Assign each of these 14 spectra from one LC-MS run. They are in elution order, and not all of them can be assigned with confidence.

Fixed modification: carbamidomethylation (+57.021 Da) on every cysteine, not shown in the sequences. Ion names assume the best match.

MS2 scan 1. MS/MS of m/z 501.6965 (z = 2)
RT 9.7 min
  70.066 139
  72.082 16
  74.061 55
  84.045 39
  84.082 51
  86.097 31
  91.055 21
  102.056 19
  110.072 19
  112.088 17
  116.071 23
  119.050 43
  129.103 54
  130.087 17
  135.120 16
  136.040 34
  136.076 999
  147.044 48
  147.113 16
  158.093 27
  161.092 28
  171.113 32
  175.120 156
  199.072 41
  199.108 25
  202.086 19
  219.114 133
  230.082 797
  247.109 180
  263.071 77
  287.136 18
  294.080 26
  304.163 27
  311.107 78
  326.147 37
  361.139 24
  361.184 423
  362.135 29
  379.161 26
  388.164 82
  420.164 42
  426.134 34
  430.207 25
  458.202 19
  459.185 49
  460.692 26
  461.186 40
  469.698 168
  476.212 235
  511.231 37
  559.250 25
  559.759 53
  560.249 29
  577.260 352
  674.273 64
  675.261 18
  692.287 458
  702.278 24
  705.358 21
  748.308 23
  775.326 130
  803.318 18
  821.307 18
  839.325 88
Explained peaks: 175.120 = y1 +R | 304.163 = y2 +E | 361.184 = y3 +G | 476.212 = y4 +N[+0.9840] | 577.260 = y5 +T | 692.287 = y6 +D | 839.325 = y7 +M[+15.9949] | 420.164 = y7²⁺ | 311.107 = b2 +YM[+15.9949] | 426.134 = b3 +D | 158.093 = y1-NH3 | 287.136 = y2-NH3 | 458.202 = y4-H2O | 459.185 = y4-NH3 | 559.250 = y5-H2O | 674.273 = y6-H2O | 675.261 = y6-NH3 | 775.326 = y7-CH4SO | 821.307 = y7-H2O | 388.164 = y7-CH4SO²⁺ | 247.109 = b2-CH4SO | 362.135 = b3-CH4SO | 469.698 = prec-CH4SO²⁺ | 263.071 = int M[+15.9949]D | 74.061 = imm(T) | 84.045 = imm(E-H2O) | 102.056 = imm(E) | 112.088 = imm(R-NH3) | 136.076 = imm(Y)
First choice: YM[+15.9949]DTN[+0.9840]GER, 0.99

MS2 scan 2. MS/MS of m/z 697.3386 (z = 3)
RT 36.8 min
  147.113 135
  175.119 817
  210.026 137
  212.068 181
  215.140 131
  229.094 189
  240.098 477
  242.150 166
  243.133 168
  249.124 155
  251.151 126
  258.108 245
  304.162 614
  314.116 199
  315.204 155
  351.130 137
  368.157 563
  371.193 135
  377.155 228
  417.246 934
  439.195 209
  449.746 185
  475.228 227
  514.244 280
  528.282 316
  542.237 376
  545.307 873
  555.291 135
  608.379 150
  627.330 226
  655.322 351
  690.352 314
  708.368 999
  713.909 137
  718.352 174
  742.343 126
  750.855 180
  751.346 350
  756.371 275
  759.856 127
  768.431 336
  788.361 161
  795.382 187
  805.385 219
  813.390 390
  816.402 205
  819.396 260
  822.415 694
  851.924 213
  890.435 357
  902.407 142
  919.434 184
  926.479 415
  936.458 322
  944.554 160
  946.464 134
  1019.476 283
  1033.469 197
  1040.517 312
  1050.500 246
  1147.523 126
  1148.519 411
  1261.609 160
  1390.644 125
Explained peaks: 175.119 = y1 +R | 304.162 = y2 +E | 417.246 = y3 +I | 545.307 = y4 +Q | 708.368 = y5 +Y | 822.415 = y6 +N | 936.458 = y7 +N | 1050.500 = y8 +N | 249.124 = b2 +FT | 514.244 = b5 +GAH | 627.330 = b6 +I | 756.371 = b7 +T[+27.9949] | 813.390 = b8 +G | 926.479 = b9 +L | 1040.517 = b10 +N | 528.282 = y4-NH3 | 690.352 = y5-H2O | 805.385 = y6-NH3 | 919.434 = y7-NH3 | 1033.469 = y8-NH3 | 1147.523 = y9-NH3 | 795.382 = b8-H2O | 215.140 = int IT[+27.9949]-CO | 229.094 = int NN | 242.150 = int QI | 243.133 = int IT[+27.9949] | 251.151 = int HI | 371.193 = int QIE
First choice: FTGAHIT[+27.9949]GLNNNNYQIER, 0.40; else FT[+27.9949]GAHITGLNNNNYQIER, 0.20; else [+27.9949]-FTGAHITGLNNNNYQIER, 0.15; else anything else, 0.25

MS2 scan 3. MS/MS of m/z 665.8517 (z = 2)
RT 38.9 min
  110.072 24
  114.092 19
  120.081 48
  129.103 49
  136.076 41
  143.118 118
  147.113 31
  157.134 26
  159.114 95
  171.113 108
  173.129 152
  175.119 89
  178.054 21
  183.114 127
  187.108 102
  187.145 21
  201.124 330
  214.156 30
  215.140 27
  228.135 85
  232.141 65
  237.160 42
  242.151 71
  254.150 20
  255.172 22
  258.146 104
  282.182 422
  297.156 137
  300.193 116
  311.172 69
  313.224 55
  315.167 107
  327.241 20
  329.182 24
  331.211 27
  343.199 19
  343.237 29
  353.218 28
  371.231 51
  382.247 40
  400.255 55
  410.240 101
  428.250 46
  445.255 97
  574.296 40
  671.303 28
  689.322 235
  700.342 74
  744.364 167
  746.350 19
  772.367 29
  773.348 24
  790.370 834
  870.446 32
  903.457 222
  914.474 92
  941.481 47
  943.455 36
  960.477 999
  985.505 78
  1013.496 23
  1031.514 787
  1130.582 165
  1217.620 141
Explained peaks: 175.119 = y1 +R | 232.141 = y2 +G | 331.211 = y3 +V | 445.255 = y4 +N | 574.296 = y5 +E | 689.322 = y6 +S[+27.9949] | 790.370 = y7 +T | 903.457 = y8 +I | 960.477 = y9 +G | 1031.514 = y10 +A | 1130.582 = y11 +V | 1217.620 = y12 +S | 201.124 = b2 +IS | 300.193 = b3 +V | 371.231 = b4 +A | 428.250 = b5 +G | 772.367 = y7-H2O | 773.348 = y7-NH3 | 943.455 = y9-NH3 | 1013.496 = y10-H2O | 183.114 = b2-H2O | 282.182 = b3-H2O | 353.218 = b4-H2O | 410.240 = b5-H2O | 173.129 = a2 | 343.237 = a4 | 400.255 = a5 | 143.118 = int VA-CO | 159.114 = int SV-CO | 171.113 = int VA | 187.108 = int SV | 187.145 = int IT-CO | 215.140 = int IT | 228.135 = int VAG | 242.151 = int AGI | 258.146 = int SVA | 315.167 = int SVAG | 343.199 = int AGIT
First choice: ISVAGITS[+27.9949]ENVGR, 0.90

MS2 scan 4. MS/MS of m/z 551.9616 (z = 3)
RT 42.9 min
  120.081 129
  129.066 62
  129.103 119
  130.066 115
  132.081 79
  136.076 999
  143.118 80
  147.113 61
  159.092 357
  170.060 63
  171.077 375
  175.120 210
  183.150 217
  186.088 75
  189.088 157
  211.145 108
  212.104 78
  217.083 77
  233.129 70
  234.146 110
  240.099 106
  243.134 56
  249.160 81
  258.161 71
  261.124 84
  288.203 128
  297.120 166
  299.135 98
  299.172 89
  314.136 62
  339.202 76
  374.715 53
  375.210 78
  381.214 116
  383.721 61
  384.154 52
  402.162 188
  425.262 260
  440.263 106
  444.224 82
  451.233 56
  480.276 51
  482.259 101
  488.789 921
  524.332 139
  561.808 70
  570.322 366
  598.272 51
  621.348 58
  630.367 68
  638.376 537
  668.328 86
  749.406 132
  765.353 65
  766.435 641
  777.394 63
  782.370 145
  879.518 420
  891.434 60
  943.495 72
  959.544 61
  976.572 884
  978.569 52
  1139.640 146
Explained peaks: 175.120 = y1 +R | 288.203 = y2 +I | 425.262 = y3 +H | 524.332 = y4 +V | 638.376 = y5 +N | 766.435 = y6 +Q | 383.721 = y6²⁺ | 879.518 = y7 +L | 440.263 = y7²⁺ | 976.572 = y8 +P | 488.789 = y8²⁺ | 1139.640 = y9 +Y | 570.322 = y9²⁺ | 217.083 = b2 +S[+27.9949]T | 402.162 = b4 +QG | 621.348 = y5-NH3 | 749.406 = y6-NH3 | 375.210 = y6-NH3²⁺ | 959.544 = y8-NH3 | 480.276 = y8-NH3²⁺ | 561.808 = y9-NH3²⁺ | 384.154 = b4-H2O | 189.088 = a2 | 183.150 = int PL-CO | 186.088 = int QG | 211.145 = int PL | 233.129 = int YP-CO | 261.124 = int YP | 299.172 = int QGI | 339.202 = int PLQ | 136.076 = imm(Y)
First choice: S[+27.9949]TQGIYPLQNVHIR, 0.50; else ST[+27.9949]QGIYPLQNVHIR, 0.15; else [+27.9949]-STQGIYPLQNVHIR, 0.10; else anything else, 0.25

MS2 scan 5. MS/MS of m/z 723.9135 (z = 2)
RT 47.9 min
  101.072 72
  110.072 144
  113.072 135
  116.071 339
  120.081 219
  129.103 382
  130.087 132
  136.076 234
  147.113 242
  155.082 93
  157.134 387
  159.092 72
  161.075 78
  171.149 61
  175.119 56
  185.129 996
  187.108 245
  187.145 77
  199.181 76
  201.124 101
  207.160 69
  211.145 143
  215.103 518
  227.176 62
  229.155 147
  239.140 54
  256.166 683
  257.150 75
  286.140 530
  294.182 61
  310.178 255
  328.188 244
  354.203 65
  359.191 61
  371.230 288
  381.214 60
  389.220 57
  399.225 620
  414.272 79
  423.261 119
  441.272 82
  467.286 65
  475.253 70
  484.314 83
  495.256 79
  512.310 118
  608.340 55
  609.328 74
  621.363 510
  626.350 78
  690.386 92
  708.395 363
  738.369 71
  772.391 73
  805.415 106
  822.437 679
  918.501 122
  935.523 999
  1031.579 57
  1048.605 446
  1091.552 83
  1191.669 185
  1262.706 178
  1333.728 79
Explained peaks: 147.113 = y1 +K | 310.178 = y2 +Y | 423.261 = y3 +L | 621.363 = y5 +PT | 708.395 = y6 +S | 822.437 = y7 +N | 935.523 = y8 +L | 1048.605 = y9 +I | 1191.669 = y10 +E[+14.0157] | 1262.706 = y11 +A | 185.129 = b2 +IA | 256.166 = b3 +A | 399.225 = b4 +E[+14.0157] | 512.310 = b5 +I | 129.103 = y1-H2O | 130.087 = y1-NH3 | 690.386 = y6-H2O | 805.415 = y7-NH3 | 918.501 = y8-NH3 | 1031.579 = y9-NH3 | 381.214 = b4-H2O | 157.134 = a2 | 371.230 = a4 | 484.314 = a5 | 187.108 = int AE[+14.0157]-CO | 199.181 = int IL-CO | 215.103 = int AE[+14.0157] | 227.176 = int IL | 229.155 = int E[+14.0157]I-CO | 239.140 = int E[+14.0157]I-H2O | 257.150 = int E[+14.0157]I | 286.140 = int AAE[+14.0157] | 328.188 = int AE[+14.0157]I | 441.272 = int AE[+14.0157]IL | 475.253 = int PTLY | 136.076 = imm(Y)
First choice: IAAE[+14.0157]ILNSPTLYK, 0.90

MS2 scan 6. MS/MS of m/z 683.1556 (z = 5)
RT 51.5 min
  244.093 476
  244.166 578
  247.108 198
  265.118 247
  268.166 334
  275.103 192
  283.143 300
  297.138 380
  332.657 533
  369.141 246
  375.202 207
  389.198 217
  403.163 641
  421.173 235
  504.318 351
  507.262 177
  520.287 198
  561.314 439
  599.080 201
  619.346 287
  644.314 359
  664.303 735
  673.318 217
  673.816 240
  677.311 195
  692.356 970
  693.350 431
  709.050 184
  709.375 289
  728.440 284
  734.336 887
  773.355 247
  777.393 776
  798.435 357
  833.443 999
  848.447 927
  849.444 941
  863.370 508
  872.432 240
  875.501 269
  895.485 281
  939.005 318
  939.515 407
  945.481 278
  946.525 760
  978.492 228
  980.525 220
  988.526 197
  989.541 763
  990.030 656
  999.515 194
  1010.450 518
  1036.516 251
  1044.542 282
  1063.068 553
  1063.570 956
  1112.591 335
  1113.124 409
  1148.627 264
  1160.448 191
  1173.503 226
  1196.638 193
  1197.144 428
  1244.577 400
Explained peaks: 507.262 = y5 | 644.314 = y6 +H | 999.515 = y9 +QQV | 895.485 = y16²⁺ | 939.005 = y17²⁺ +S | 989.541 = y18²⁺ +T | 1063.068 = y19²⁺ +F | 709.050 = y19³⁺ | 1112.591 = y20²⁺ +V | 1196.638 = y22²⁺ +PA | 244.093 = b3 +DGA | 980.525 = y18-H2O²⁺ | 939.515 = y17²⁺ M+1 | 1063.570 = y19²⁺ M+1 | 1197.144 = y22²⁺ M+1
First choice: DGAPTGAT[+27.9949]HAIPAVFTSPIRPDIVQQVHTGMAK, 0.20; else DGAPT[+27.9949]GATHAIPAVFTSPIRPDIVQQVHTGMAK, 0.20; else anything else, 0.60

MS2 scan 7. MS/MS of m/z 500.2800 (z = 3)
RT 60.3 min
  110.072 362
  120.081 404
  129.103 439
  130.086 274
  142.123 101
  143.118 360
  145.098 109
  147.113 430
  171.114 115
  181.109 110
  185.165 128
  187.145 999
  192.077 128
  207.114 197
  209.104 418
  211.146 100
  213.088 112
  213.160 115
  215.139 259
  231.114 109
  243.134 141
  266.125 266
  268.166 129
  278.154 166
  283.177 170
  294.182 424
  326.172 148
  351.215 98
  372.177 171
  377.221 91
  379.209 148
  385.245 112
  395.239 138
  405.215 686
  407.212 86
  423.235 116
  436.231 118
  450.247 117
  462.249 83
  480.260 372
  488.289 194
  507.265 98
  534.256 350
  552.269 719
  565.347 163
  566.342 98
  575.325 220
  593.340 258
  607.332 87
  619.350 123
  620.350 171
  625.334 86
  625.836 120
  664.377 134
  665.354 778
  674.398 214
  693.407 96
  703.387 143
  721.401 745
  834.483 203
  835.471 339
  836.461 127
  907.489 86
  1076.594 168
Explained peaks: 147.113 = y1 +K | 294.182 = y2 +F | 552.269 = y4 +ET[+27.9949] | 665.354 = y5 +L | 835.471 = y7 +GL | 607.332 = y11²⁺ | 215.139 = b2 +TI | 423.235 = b4 +AH | 480.260 = b5 +G | 593.340 = b6 +L | 664.377 = b7 +A | 721.401 = b8 +G | 834.483 = b9 +L | 129.103 = y1-H2O | 130.086 = y1-NH3 | 405.215 = y3-H2O | 534.256 = y4-H2O | 268.166 = b3-H2O | 462.249 = b5-H2O | 575.325 = b6-H2O | 703.387 = b8-H2O | 187.145 = a2 | 395.239 = a4 | 565.347 = a6 | 693.407 = a8 | 143.118 = int GL-CO | 171.114 = int GL | 181.109 = int AH-CO | 209.104 = int AH | 243.134 = int LE | 266.125 = int AHG | 372.177 = int LET[+27.9949] | 379.209 = int IAHG | 110.072 = imm(H) | 120.081 = imm(F)
First choice: TIAHGLAGLLET[+27.9949]FK, 0.85; else anything else, 0.15

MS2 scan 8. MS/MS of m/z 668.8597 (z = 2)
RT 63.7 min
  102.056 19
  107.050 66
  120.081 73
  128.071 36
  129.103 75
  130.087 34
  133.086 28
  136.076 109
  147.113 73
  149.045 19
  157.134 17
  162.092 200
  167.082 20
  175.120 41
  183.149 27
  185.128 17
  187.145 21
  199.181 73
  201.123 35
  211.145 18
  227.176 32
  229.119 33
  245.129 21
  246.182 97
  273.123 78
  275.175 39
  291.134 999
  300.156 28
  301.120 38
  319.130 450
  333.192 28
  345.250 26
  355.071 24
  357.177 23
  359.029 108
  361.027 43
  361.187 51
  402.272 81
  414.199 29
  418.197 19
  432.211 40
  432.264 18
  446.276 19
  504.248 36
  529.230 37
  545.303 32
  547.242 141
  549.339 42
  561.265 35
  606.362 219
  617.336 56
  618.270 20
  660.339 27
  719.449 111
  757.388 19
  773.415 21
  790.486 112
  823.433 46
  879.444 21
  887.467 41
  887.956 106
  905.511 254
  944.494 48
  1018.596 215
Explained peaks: 147.113 = y1 +K | 246.182 = y2 +V | 345.250 = y3 +V | 402.272 = y4 +G | 549.339 = y5 +F | 606.362 = y6 +G | 719.449 = y7 +I | 790.486 = y8 +A | 905.511 = y9 +D | 1018.596 = y10 +L | 319.130 = b2 +[+26.0157]-EY | 432.211 = b3 +L | 547.242 = b4 +D | 129.103 = y1-H2O | 130.087 = y1-NH3 | 301.120 = b2-H2O | 414.199 = b3-H2O | 529.230 = b4-H2O | 128.071 = a1 | 291.134 = a2 | 157.134 = int AI-CO | 185.128 = int AI | 201.123 = int LD-CO | 229.119 = int LD | 300.156 = int LDA | 357.177 = int DAIG | 361.187 = int GFGV | 102.056 = imm(E) | 120.081 = imm(F) | 136.076 = imm(Y)
First choice: [+26.0157]-EYLDAIGFGVVK, 0.85; else anything else, 0.15

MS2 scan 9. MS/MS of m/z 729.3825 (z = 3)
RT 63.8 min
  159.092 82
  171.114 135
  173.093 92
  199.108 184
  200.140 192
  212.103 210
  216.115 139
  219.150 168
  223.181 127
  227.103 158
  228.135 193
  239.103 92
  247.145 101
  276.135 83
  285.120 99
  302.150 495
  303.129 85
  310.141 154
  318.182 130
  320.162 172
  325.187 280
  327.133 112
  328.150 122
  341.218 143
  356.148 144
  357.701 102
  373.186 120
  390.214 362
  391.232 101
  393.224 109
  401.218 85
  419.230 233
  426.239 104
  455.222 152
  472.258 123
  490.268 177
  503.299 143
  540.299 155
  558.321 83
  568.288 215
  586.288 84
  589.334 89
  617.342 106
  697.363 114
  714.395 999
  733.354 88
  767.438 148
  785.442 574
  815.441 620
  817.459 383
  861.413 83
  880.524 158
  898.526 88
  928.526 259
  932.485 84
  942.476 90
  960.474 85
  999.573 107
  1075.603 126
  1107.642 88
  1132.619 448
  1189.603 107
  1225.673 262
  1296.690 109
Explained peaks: 785.442 = y7 | 393.224 = y7²⁺ | 898.526 = y8 +L | 999.573 = y9 +T | 1225.673 = y11 +PE | 586.288 = b7 | 733.354 = b8 +F | 861.413 = b9 +Q | 960.474 = b10 +V | 200.140 = y2-H2O | 767.438 = y7-H2O | 880.524 = y8-H2O | 942.476 = b10-H2O | 932.485 = a10
First choice: AGGTADLFQVPETLPEEVLAK as its M+1 isotope, 0.90

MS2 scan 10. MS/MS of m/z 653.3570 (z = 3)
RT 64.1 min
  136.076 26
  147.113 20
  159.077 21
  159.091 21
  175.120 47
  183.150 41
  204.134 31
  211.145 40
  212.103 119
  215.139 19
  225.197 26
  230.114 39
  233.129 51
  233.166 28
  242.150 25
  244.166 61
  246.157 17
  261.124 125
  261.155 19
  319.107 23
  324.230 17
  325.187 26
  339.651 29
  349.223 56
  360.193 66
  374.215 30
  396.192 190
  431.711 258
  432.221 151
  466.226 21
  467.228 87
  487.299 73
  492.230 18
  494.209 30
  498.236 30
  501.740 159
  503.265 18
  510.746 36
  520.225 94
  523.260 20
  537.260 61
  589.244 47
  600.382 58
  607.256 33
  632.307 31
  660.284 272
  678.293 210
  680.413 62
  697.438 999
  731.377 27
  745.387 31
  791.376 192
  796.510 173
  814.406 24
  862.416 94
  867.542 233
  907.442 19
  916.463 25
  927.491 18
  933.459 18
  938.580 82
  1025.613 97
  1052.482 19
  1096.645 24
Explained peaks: 175.120 = y1 +R | 246.157 = y2 +A | 374.215 = y3 +Q | 487.299 = y4 +L | 600.382 = y5 +L | 697.438 = y6 +P | 349.223 = y6²⁺ | 796.510 = y7 +V | 867.542 = y8 +A | 938.580 = y9 +A | 1025.613 = y10 +S | 1096.645 = y11 +A | 261.124 = b2 +[+26.0157]-YA | 360.193 = b3 +V | 520.225 = b4 +C | 607.256 = b5 +S | 678.293 = b6 +A | 791.376 = b7 +L | 862.416 = b8 +A | 933.459 = b9 +A | 680.413 = y6-NH3 | 589.244 = b5-H2O | 660.284 = b6-H2O | 233.129 = a2 | 492.230 = a4 | 159.077 = int SA | 183.150 = int PL-CO | 211.145 = int PL | 212.103 = int AAS-H2O | 230.114 = int AAS | 242.150 = int LQ | 319.107 = int CSA | 324.230 = int PLL | 136.076 = imm(Y)
First choice: [+26.0157]-YAVCSALAASAAVPLLQAR, 0.80; else anything else, 0.20

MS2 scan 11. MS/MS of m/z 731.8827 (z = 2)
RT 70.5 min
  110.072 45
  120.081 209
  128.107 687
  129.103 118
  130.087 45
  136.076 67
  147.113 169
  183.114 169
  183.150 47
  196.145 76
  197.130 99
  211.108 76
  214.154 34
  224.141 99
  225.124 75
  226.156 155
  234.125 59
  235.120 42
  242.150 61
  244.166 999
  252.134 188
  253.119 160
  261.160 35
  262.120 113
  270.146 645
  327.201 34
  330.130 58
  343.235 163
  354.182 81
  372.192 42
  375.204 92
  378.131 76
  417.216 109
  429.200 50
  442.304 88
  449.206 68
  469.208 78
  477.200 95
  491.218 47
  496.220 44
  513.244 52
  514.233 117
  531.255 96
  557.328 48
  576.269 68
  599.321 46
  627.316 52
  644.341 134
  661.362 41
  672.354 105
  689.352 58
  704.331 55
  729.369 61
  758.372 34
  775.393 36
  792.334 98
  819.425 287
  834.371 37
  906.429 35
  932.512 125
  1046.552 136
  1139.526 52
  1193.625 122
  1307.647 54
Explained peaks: 147.113 = y1 +K | 244.166 = y2 +P | 343.235 = y3 +V | 442.304 = y4 +V | 557.328 = y5 +D | 672.354 = y6 +D | 819.425 = y7 +F | 932.512 = y8 +L | 1046.552 = y9 +N | 1193.625 = y10 +F | 270.146 = b2 +[+42.0106]-IN | 417.216 = b3 +F | 531.255 = b4 +N | 644.341 = b5 +L | 906.429 = b7 +FD | 129.103 = y1-H2O | 130.087 = y1-NH3 | 226.156 = y2-H2O | 252.134 = b2-H2O | 253.119 = b2-NH3 | 513.244 = b4-H2O | 514.233 = b4-NH3 | 627.316 = b5-NH3 | 128.107 = a1 | 242.150 = a2 | 197.130 = int VP | 234.125 = int NF-CO | 261.160 = int LF | 262.120 = int NF | 330.130 = int DDV | 375.204 = int FNL | 378.131 = int FDD | 429.200 = int DDVV | 477.200 = int FDDV | 120.081 = imm(F)
First choice: [+42.0106]-INFNLFDDVVPK, 0.40; else anything else, 0.60

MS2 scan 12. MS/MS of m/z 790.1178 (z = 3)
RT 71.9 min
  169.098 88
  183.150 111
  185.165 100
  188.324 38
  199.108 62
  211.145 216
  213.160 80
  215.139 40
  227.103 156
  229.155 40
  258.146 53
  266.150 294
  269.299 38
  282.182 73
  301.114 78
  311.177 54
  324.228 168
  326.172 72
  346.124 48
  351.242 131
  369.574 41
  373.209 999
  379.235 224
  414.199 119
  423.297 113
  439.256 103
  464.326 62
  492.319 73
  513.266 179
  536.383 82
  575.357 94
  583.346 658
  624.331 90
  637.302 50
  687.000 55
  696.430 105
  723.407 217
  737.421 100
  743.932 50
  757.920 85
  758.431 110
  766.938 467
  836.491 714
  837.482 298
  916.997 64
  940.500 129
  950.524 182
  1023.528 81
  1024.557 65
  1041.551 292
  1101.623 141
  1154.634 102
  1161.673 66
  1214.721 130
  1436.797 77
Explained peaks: 373.209 = y3 +PEK | 583.346 = y5 +PL | 696.430 = y6 +I | 940.500 = y8 +S[+27.9949]E | 1041.551 = y9 +T | 1154.634 = y10 +L | 766.938 = y14²⁺ | 213.160 = b2 +VL | 513.266 = b5 +GQD | 723.407 = b7 +PL | 836.491 = b8 +I | 1101.623 = b11 +PPA | 1214.721 = b12 +L | 258.146 = y2-H2O | 1023.528 = y9-H2O | 757.920 = y14-H2O²⁺ | 185.165 = a2 | 169.098 = int PA | 183.150 = int PL-CO | 199.108 = int PE-CO | 211.145 = int PL | 215.139 = int LT | 227.103 = int PE | 266.150 = int PPA | 282.182 = int PAL | 301.114 = int GQD | 324.228 = int PLI | 326.172 = int DPL | 346.124 = int TS[+27.9949]E | 379.235 = int IPPA | 414.199 = int LGQD | 439.256 = int DPLI | 492.319 = int PPALL
First choice: VLGQDPLIPPALLTS[+27.9949]EIPLPEK, 0.85; else anything else, 0.15

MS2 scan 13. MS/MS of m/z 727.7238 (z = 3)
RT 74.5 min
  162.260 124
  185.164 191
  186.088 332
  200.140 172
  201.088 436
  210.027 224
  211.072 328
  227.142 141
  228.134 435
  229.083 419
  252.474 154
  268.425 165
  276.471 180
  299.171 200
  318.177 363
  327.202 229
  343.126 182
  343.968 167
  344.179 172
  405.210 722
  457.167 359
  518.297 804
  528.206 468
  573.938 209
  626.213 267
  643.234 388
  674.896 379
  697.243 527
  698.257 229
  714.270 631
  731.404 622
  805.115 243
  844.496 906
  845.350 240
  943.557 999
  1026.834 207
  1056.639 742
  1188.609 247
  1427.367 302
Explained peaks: 318.177 = y3 +GNK | 405.210 = y4 +S | 518.297 = y5 +I | 731.404 = y7 +NV | 844.496 = y8 +L | 943.557 = y9 +V | 1056.639 = y10 +L | 229.083 = b2 +[+42.0106]-DA | 343.126 = b3 +N | 457.167 = b4 +N | 528.206 = b5 +A | 643.234 = b6 +D | 714.270 = b7 +A | 211.072 = b2-H2O | 626.213 = b6-NH3 | 697.243 = b7-NH3 | 201.088 = a2 | 186.088 = int AN | 200.140 = int NL-CO | 228.134 = int NL | 299.171 = int IAN | 327.202 = int VLN
First choice: [+42.0106]-DANNADAIANLLVLNVISGNK, 0.90

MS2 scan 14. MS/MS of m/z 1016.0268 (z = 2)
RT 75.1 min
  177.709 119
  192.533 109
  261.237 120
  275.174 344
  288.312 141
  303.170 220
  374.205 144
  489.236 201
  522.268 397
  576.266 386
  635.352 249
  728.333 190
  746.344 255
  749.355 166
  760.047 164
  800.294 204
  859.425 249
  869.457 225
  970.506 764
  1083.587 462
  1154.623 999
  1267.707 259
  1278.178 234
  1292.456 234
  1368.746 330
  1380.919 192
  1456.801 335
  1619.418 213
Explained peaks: 522.268 = y4 | 635.352 = y5 +I | 869.457 = y7 +SF | 970.506 = y8 +T | 1083.587 = y9 +I | 1154.623 = y10 +A | 1267.707 = y11 +I | 1368.746 = y12 +T | 303.170 = b2 +[+42.0106]-LF | 374.205 = b3 +A | 489.236 = b4 +D | 576.266 = b5 +S | 746.344 = b7-H2O | 859.425 = b8-H2O | 275.174 = a2
First choice: [+42.0106]-LFADSSTIAITSFISPYR, 0.90

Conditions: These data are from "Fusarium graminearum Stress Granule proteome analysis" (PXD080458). The biological material was derived from Fusarium graminearum. Sample conditions: extract: stress granule-enriched fraction. The enzyme used for digestion was trypsin. Measurements were performed with Q Exactive as the instrument.